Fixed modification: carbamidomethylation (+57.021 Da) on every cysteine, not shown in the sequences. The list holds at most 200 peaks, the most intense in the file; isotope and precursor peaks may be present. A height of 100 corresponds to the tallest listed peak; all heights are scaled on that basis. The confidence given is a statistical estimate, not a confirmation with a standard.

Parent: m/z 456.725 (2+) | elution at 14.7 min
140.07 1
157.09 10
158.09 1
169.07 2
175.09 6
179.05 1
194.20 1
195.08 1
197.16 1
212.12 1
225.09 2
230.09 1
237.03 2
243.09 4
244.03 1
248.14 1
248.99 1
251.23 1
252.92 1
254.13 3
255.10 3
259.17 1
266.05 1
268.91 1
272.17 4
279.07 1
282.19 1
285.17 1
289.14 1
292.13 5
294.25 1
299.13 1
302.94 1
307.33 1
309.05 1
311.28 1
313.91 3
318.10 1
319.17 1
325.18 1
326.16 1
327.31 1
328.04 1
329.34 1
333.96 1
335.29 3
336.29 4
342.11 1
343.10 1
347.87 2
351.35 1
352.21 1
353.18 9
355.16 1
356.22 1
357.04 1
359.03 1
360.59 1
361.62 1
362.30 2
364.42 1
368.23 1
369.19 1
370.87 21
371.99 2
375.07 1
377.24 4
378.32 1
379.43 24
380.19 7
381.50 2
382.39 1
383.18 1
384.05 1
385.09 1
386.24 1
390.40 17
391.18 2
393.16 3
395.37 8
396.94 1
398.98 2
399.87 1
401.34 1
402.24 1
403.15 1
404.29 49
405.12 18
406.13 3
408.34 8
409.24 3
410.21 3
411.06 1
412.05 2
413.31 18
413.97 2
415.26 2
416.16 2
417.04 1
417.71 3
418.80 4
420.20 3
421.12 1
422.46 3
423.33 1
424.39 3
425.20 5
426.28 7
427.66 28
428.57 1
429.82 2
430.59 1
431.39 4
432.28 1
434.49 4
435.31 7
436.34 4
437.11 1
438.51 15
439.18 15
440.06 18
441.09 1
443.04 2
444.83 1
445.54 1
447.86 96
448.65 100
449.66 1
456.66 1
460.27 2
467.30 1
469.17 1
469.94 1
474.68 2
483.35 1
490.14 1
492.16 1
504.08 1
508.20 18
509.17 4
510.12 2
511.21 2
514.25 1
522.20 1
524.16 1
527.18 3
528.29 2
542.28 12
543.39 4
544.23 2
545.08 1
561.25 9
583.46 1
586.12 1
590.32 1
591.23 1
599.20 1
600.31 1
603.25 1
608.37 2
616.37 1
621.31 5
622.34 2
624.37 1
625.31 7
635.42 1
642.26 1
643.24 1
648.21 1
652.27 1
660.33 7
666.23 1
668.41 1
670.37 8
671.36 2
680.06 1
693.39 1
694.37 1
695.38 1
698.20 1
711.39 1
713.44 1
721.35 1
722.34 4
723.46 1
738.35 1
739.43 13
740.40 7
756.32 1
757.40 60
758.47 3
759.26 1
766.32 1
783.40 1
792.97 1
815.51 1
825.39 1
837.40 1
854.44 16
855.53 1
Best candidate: PGHLHGAHS 99%
Chemical formula: C39H57N15O11
Matched intensity: 39%
Bonds covered: 6 of 8
Protein: D-amino acid dehydrogenase (dadA, P0A6J7)
Residues: 424-432
Species: Escherichia coli
Neutral mass: 911.435 Da
Fragment ions:
243.09  y2
292.13  b3
353.18  y4-18
370.87  y7-18^2+ or y4
404.29  b8^2+
408.34  y8^2+
447.86  precursor-18^2+
448.65  precursor-17^2+
508.20  y5
509.17  y5 13C
542.28  b5
543.39  b5 13C
621.31  y6
622.34  y6 13C
670.37  b7
671.36  b7 13C

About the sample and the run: Material from Escherichia coli was analysed. The digestion used trypsin. Acquired with CID fragmentation. The fragment scans are low resolution (about ±0.5 m/z).